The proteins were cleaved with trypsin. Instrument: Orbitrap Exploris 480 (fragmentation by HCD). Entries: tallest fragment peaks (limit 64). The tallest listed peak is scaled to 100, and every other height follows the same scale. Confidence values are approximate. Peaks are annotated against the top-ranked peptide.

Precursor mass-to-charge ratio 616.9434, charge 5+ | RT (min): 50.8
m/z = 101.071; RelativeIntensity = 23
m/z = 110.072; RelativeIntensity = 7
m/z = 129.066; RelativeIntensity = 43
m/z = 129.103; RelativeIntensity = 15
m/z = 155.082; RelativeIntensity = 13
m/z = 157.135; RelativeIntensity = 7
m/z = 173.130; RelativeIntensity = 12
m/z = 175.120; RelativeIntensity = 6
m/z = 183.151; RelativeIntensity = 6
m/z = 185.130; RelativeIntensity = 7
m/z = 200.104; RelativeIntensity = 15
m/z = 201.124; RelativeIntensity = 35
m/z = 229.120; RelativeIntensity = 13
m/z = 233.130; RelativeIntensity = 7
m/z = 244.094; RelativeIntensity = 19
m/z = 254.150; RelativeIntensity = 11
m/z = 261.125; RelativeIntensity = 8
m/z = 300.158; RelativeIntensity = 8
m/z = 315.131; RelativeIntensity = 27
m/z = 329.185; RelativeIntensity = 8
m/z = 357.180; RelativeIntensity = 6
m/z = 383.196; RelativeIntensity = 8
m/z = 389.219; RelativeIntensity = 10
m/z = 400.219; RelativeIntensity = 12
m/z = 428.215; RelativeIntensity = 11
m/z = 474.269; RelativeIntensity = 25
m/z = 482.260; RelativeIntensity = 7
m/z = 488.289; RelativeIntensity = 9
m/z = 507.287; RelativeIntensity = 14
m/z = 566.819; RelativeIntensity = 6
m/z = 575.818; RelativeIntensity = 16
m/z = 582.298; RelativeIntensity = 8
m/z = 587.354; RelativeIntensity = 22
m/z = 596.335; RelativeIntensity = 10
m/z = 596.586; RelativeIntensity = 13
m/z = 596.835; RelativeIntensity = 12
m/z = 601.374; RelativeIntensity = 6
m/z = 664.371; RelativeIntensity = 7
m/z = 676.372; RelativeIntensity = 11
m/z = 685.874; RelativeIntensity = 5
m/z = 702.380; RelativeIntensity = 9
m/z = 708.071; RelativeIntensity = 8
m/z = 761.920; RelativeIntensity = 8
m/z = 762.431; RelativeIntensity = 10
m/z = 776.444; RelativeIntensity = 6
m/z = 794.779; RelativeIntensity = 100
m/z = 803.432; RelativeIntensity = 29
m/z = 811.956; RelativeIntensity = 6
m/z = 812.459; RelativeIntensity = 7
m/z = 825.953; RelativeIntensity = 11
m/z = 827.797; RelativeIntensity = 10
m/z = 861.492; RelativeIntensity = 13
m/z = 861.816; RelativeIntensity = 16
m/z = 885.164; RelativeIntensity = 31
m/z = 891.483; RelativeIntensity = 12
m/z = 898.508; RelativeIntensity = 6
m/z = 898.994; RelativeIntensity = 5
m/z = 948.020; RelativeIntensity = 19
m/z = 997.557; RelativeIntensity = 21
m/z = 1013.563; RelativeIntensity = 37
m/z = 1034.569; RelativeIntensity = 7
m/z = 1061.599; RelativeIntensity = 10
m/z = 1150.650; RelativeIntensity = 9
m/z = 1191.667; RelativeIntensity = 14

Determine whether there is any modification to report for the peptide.
Negative.

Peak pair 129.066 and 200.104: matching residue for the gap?
The match is alanine (A): gap 71.038, residue mass 71.037.

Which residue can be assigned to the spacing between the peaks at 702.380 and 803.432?
Between the peaks lies a gap of 101.052, matching threonine (T), for which the residue mass is 101.048.

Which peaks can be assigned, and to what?
m/z 175.120: y1 +R
m/z 474.269: y4 +GIE
m/z 587.354: y5 +I
m/z 702.380: y6 +D
m/z 803.432: y7 +T
m/z 1013.563: y9 +PL
m/z 507.287: y9++
m/z 575.818: y10++ +H
m/z 761.920: y13++ +MLK
m/z 825.953: y14++ +Q
m/z 891.483: y15++ +M
m/z 948.020: y16++ +L
m/z 997.557: y17++ +V
m/z 1061.599: y18++ +K
m/z 708.071: y18+++
m/z 762.431: y19+++ +Y
m/z 1191.667: y20++ +P
m/z 794.779: y20+++
m/z 827.797: y21+++ +V
m/z 861.492: y22+++ +T
m/z 885.164: y23+++ +A
m/z 129.066: b2 +AG
m/z 200.104: b3 +A
m/z 315.131: b4 +D
m/z 428.215: b5 +I
m/z 1034.569: b19++
m/z 400.219: y3-NH3
m/z 898.508: y8-H2O
m/z 566.819: y10-H2O++
m/z 582.298: b7-H2O
m/z 101.071: a2
m/z 157.135: internal-IA-CO
m/z 173.130: internal-TV-CO
m/z 185.130: internal-IA
m/z 201.124: internal-TV
m/z 229.120: internal-DI
m/z 233.130: internal-PY-CO
m/z 244.094: internal-GAD
m/z 261.125: internal-PY
m/z 300.158: internal-ADI
m/z 357.180: internal-GADI
m/z 389.219: internal-PYK
m/z 488.289: internal-VPYK
m/z 601.374: internal-PYKVL
m/z 110.072: imm(H)

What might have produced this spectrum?
#1 AGADIATVPYKVLMQMLKHPLTDIGIER, probability 0.99

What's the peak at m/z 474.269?
Identity of m/z 474.269: y4 - the last 4 residues (GIER), charge 1+.

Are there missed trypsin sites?
The peptide has 2, after K11 and K18.

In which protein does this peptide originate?
Probable transaldolase (tal, A0A1M6KCQ2, Desulfofundulus thermosubterraneus), residues 177 to 204.